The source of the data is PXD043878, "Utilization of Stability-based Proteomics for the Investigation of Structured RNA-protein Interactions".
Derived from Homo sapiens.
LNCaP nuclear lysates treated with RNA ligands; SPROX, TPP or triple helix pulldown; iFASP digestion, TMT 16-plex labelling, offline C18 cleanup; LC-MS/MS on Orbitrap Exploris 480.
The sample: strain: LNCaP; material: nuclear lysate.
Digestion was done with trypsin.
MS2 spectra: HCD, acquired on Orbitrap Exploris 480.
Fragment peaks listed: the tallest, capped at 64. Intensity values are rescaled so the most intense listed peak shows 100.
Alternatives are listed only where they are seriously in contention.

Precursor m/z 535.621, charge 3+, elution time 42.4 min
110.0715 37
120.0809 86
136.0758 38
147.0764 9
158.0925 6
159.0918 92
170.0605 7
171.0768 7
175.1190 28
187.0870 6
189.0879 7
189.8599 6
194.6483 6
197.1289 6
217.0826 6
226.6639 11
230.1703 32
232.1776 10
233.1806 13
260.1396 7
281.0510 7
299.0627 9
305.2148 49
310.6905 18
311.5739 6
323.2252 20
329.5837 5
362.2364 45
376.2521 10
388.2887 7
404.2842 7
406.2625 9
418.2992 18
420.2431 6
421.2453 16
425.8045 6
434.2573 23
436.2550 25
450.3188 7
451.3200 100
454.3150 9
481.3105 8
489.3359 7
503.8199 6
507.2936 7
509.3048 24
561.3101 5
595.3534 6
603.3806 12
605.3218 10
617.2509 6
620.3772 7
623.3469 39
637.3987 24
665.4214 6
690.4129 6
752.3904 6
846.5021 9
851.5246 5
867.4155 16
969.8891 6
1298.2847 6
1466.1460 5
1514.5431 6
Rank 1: (tmtpro)-GFNEDTWK(tmtpro)
How sure: 99%
Other candidates: none
Mods: a TMTpro tag on the N-terminus and a TMTpro tag on K8
Elemental formula: C61[13C]14H111N13[15N]4O21
Share of listed intensity explained: 51%
Bonds covered: 7 of 7
Protein: Pre-mRNA 3'-end-processing factor FIP1 (FIP1L1, Q6UN15)
Termini: one end was not made by the enzyme
Stretches of unproven order: none
Fragment assignments: imm. F at 120.0809, imm. W at 159.0918, int. DT-28 at 189.0879, int. DT at 217.0826, tag ion at 305.2148, y2-17^2 at 310.6905, b1 at 362.2364, y1 at 451.3200, a2 at 481.3105, b2 at 509.3048, a3 at 595.3534, y2-17 at 620.3772, b3 at 623.3469, y2 at 637.3987, b4 at 752.3904, b5 at 867.4155